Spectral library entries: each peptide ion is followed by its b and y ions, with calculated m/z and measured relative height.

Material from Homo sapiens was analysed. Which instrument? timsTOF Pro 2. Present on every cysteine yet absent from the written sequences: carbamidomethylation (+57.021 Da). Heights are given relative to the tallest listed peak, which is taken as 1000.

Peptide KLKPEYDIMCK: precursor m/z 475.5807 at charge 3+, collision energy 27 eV
moz:307.143, int:66, assignment:y2
moz:438.184, int:787, assignment:y3
moz:494.279, int:647, assignment:b8^2+
moz:528.230, int:654, assignment:y8^2+
moz:551.268, int:1000, assignment:y4
moz:596.377, int:471, assignment:b5
moz:666.295, int:323, assignment:y5
moz:759.440, int:309, assignment:b6
moz:829.358, int:544, assignment:y6
moz:958.401, int:662, assignment:y7
moz:987.551, int:581, assignment:b8
moz:1055.454, int:397, assignment:y8

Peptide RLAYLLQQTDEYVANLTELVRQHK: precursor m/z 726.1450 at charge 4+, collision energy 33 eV
moz:309.192, int:121, assignment:b5^2+
moz:341.230, int:73, assignment:b3
moz:365.734, int:306, assignment:b6^2+
moz:429.763, int:245, assignment:b7^2+
moz:493.793, int:196, assignment:b8^2+
moz:504.293, int:211, assignment:b4
moz:544.317, int:61, assignment:b9^2+
moz:562.333, int:65, assignment:y9^2+
moz:568.331, int:115, assignment:y4
moz:601.830, int:106, assignment:b10^2+
moz:617.377, int:1000, assignment:b5
moz:619.354, int:281, assignment:y10^2+
moz:654.873, int:448, assignment:y11^2+
moz:666.351, int:157, assignment:b11^2+
moz:667.400, int:83, assignment:y5
moz:704.407, int:236, assignment:y12^2+
moz:730.461, int:883, assignment:b6
moz:747.883, int:147, assignment:b12^2+
moz:780.484, int:71, assignment:y6
moz:785.939, int:227, assignment:y13^2+
moz:797.417, int:101, assignment:b13^2+
moz:850.460, int:152, assignment:y14^2+
moz:858.520, int:231, assignment:b7
moz:907.973, int:276, assignment:y15^2+
moz:909.526, int:41, assignment:y7
moz:958.497, int:379, assignment:y16^2+
moz:986.578, int:210, assignment:b8
moz:1010.574, int:84, assignment:y8
moz:1022.527, int:536, assignment:y17^2+
moz:1086.556, int:210, assignment:y18^2+
moz:1087.626, int:57, assignment:b9
moz:1123.658, int:61, assignment:y9
moz:1143.098, int:120, assignment:y19^2+
moz:1202.653, int:53, assignment:b10
moz:1237.701, int:32, assignment:y10
moz:1308.738, int:70, assignment:y11
moz:1309.700, int:25, assignment:b22^2+
moz:1331.695, int:61, assignment:b11
moz:1494.759, int:53, assignment:b12
moz:1570.870, int:84, assignment:y13

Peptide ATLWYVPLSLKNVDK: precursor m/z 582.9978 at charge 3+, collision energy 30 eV
moz:286.176, int:303, assignment:b3
moz:302.177, int:322, assignment:y5^2+
moz:402.235, int:310, assignment:y7^2+
moz:472.255, int:271, assignment:b4
moz:507.303, int:603, assignment:y9^2+
moz:556.837, int:211, assignment:y10^2+
moz:603.346, int:182, assignment:y5
moz:635.319, int:121, assignment:b5
moz:638.369, int:1000, assignment:y11^2+
moz:716.430, int:264, assignment:y6
moz:731.409, int:203, assignment:y12^2+
moz:787.951, int:136, assignment:y13^2+
moz:803.462, int:203, assignment:y7
moz:838.475, int:249, assignment:y14^2+
moz:916.546, int:232, assignment:y8
moz:1013.599, int:446, assignment:y9
moz:1031.556, int:133, assignment:b9
moz:1112.667, int:126, assignment:y10
moz:1275.731, int:344, assignment:y11